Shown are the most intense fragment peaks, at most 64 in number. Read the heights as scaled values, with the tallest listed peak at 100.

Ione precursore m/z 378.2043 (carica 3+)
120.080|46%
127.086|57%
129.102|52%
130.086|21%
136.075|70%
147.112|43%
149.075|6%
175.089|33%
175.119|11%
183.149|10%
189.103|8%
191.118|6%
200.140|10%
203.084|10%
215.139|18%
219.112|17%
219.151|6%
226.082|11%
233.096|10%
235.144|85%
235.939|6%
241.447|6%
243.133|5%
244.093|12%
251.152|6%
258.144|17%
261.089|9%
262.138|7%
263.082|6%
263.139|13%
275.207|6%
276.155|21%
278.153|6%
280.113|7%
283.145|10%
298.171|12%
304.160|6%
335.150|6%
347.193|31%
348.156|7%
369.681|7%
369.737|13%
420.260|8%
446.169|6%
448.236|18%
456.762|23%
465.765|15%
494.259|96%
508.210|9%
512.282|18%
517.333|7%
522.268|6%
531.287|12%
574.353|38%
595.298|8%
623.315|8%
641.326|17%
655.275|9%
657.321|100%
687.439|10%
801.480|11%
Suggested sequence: AMENIGELKK
Match confidence: 99%
Calculated monoisotopic mass: 1131.5958 Da | Intensity explained: 25% | Cleavages seen: 8 of 9 | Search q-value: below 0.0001 | Neutral mass: 1131.591 Da | Residues whose order the peaks leave open: E7-L8
Explained peaks: {"y1": 147.112, "y2": 275.207, "y4": 517.333, "y5": 574.353, "y6": 687.439, "y7": 801.480, "y8 2+": 465.765, "y9 2+": 531.287, "b2": 203.084, "b4": 446.169, "y1-H2O": 129.102, "y1-NH3": 130.086, "y8-H2O 2+": 456.762, "a2": 175.089}

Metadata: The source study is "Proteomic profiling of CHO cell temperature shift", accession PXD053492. Species sampled: Cricetulus griseus. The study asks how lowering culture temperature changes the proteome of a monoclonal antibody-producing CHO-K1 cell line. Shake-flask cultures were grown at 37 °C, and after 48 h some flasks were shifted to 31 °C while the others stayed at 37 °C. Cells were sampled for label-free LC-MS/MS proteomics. The sample: strain: CHO-K1 (monoclonal antibody producing); material: cells; medium: SFM-II; treatment: temperature shift to 31 °C. The protease used was trypsin. The spectra come from Orbitrap Eclipse, and fragmentation was by HCD.